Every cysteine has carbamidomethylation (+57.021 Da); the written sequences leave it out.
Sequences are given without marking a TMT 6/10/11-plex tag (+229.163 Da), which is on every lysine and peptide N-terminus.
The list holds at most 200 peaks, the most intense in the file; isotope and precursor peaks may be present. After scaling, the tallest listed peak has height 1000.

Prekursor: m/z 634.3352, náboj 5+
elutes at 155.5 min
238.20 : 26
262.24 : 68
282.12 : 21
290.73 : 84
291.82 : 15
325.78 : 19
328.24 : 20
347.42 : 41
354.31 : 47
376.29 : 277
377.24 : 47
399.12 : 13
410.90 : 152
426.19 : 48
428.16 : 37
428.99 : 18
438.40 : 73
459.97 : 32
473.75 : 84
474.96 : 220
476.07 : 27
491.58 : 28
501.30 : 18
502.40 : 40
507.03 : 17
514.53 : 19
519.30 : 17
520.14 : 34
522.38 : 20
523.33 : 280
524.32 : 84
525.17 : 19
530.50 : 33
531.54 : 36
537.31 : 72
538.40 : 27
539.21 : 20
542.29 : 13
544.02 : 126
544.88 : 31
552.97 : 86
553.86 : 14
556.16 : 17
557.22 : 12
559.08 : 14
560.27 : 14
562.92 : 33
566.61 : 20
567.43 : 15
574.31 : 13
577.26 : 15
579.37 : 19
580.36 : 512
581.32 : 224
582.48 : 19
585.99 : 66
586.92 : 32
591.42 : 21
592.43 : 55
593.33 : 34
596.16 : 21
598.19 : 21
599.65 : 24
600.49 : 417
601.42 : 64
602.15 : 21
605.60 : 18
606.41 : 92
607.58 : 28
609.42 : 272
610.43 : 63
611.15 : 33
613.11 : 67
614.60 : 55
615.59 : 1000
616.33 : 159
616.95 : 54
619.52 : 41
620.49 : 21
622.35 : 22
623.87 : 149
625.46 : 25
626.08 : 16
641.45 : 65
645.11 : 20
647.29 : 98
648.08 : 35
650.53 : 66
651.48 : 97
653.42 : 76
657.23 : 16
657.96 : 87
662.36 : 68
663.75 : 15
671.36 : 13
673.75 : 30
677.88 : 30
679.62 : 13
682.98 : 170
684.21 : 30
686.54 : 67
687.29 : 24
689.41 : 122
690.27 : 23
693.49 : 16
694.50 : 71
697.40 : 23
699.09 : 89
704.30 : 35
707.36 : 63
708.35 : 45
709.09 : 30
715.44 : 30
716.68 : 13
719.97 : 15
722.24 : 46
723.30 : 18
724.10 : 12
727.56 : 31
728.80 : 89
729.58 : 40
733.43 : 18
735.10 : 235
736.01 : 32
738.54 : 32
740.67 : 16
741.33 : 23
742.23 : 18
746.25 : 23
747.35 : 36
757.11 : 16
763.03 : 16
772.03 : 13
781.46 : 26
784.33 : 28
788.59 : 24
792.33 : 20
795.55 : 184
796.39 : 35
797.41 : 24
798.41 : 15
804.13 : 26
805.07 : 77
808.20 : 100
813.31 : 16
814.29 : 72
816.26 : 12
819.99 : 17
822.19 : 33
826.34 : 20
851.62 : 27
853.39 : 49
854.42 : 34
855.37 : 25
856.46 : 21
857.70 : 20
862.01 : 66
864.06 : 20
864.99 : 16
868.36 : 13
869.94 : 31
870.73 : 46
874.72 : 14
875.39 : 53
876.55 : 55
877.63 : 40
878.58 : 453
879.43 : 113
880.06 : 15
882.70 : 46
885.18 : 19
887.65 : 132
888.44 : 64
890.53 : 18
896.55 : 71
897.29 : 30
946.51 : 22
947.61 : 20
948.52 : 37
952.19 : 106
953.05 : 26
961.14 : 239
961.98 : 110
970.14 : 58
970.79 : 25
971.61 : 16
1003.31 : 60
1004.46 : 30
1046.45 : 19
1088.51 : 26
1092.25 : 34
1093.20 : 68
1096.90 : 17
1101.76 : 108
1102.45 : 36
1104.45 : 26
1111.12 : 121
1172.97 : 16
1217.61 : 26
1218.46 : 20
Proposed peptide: NECLEAGTLFQDPSFPAIPSALGFK [99%]
Calculated mass: 3166.6415 Da; Error: -0.6 ppm; Explained intensity: 34%; Backbone bonds with an ion: 9 of 24; Protein match: Calpain-2 catalytic subunit (CAPN2, P17655); Protein positions: 37-61; Taxon: Homo sapiens; Order not fixed by the main ion series: N1-E5, G7-T8, F10-F15, P16-I18, P19-L22
What each peak is: y10++ = 615.59 | y3 = 580.36 | y2 = 523.33 | y1 = 376.29 | b9++ = 609.42 | b15-H2O++ = 961.14 | y3 isotope = 581.32 | y7++ = 474.96 | b12-H2O++ = 795.55 | b3-NH3 = 616.33 | b14-H2O++ = 887.65 | b18-H2O++ = 1101.76 | b8++ = 552.97 | y2 isotope = 524.32 | y3++ = 290.73 | b5 = 875.39 | y1 isotope = 377.24 | y7 = 948.52 | b9 = 1217.61 | b8 = 1104.45 | b6 = 946.51 | b9 isotope = 1218.46

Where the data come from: The sample is from Homo sapiens. Recorded for this sample: fraction: 18. Proteins were subjected to digestion with trypsin. Data were collected with CID fragmentation on Orbitrap Fusion Lumos. Fragment masses are of low resolution, good to about 0.5 m/z.